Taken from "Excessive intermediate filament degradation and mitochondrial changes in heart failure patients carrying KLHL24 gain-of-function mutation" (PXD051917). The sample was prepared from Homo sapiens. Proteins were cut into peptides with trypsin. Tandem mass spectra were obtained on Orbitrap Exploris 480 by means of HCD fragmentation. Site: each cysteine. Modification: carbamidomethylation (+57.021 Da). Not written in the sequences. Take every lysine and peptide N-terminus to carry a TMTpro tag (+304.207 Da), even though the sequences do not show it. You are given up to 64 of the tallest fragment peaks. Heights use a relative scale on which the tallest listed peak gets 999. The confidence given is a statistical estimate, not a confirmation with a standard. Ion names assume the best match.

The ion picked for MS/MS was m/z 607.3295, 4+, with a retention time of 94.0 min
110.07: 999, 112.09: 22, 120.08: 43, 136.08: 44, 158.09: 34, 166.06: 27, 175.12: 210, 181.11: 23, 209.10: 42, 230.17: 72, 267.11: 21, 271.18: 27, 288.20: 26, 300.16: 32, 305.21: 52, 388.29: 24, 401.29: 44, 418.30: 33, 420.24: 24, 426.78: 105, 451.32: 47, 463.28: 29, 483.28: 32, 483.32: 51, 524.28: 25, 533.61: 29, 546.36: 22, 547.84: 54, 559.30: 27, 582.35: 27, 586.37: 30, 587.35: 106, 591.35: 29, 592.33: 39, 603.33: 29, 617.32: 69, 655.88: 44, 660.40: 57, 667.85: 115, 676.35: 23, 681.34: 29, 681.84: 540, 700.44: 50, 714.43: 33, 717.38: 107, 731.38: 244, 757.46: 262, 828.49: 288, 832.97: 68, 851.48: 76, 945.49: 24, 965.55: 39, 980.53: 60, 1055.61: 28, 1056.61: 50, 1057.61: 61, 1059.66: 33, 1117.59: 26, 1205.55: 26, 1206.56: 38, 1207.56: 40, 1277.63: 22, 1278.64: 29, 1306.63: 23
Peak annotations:
175.12 y1
288.20 y2
401.29 y3
587.35 y5
700.44 y6
757.46 y7
828.49 y8
965.55 y9
483.28 y9++
463.28 b2
592.33 b3
617.32 b8++
681.84 b9++
731.38 b10++
533.61 b11+++
158.09 y1-NH3
271.18 y2-NH3
1117.59 b18-H2O++
181.11 int HA-CO
209.10 int HA
300.16 int LGE
110.07 imm. H
112.09 imm. R-NH3
305.21 intact tag
Candidates, best first:
1. SAEQLRDEEVHAGLGELLR | 99%
Modified residues: only the fixed ones; Formula: C97[13C]7H173N29[15N]2O35; Calculated monoisotopic mass: 2425.2886 Da; Precursor error: +0.1 ppm; Bonds covered: 12 of 18; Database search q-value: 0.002; Organism: Homo sapiens